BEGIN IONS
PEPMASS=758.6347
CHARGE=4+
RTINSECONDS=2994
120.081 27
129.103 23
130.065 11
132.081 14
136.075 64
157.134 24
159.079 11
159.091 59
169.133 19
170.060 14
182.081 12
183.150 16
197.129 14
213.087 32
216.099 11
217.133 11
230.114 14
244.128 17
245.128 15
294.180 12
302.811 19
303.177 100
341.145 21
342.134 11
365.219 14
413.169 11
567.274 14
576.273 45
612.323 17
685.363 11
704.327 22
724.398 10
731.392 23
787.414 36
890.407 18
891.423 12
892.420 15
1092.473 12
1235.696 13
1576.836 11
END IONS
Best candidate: AIEERKANLPLPDQPPVASDWQSADQR 90%
Theoretical neutral mass: 3030.5159 Da | Error: -2.0 ppm | Share of listed intensity explained: 44% | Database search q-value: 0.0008 | Neutral mass: 3030.510 Da | Order taken from the database: A1-L11, P12-D13, Q14-A18, S19-D20, A24-D25, Q26-R27
Marked peaks:
a2 157.13
immonium W 159.09
y4++ 245.13
internal PPV 294.18
y2 303.18
internal PDQ 341.15
internal PPVA 365.22
internal PPVASD 567.27
y5 576.27
y6 704.33
b13++ 724.40
y7 890.41
y9 1092.47
b11 1235.70

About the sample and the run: Conditions of this sample: material: conidial surface peptides (trypsin shaving); medium: potato dextrose agar. Digest: trypsin. The instrument was Q Exactive HF.